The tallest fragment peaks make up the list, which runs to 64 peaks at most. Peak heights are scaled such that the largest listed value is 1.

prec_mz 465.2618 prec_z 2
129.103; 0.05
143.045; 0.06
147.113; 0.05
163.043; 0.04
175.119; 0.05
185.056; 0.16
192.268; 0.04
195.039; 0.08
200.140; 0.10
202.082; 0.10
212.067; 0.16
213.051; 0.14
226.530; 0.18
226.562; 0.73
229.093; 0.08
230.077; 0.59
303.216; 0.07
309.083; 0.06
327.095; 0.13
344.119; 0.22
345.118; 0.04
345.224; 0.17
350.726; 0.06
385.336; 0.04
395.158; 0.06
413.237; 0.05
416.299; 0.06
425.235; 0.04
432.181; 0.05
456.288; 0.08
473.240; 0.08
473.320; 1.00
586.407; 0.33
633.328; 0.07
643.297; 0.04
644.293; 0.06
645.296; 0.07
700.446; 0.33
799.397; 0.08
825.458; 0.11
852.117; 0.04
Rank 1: DNNIGIRK
Probability: 99%
Mods: none; Calculated monoisotopic mass: 928.5090 Da; Backbone bonds with an ion: 6 of 7; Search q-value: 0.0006; Neutral mass: 928.509 Da; Order not shown by the fragments: D1-N2
Ions assigned:
129.103  y1-H2O
147.113  y1
202.082  a2
212.067  b2-H2O
213.051  b2-NH3
229.093  int. NN
230.077  b2
303.216  y2
327.095  b3-NH3
344.119  b3
350.726  y6^2
416.299  y3
456.288  y4-NH3
473.320  y4
586.407  y5
700.446  y6

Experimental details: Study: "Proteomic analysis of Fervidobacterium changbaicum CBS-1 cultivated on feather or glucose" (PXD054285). The material is from Fervidobacterium changbaicum. Comparative shotgun proteomics of the thermophilic bacterium Fervidobacterium changbaicum CBS-1 grown anaerobically on chicken feather or glucose as sole carbon source. Cellular proteome and exoproteome were analysed to find enzymes involved in feather keratin degradation. Experimental condition: strain: CBS-1; genome: CP026721. Digestion: trypsin. Data were collected on Orbitrap Exploris 480.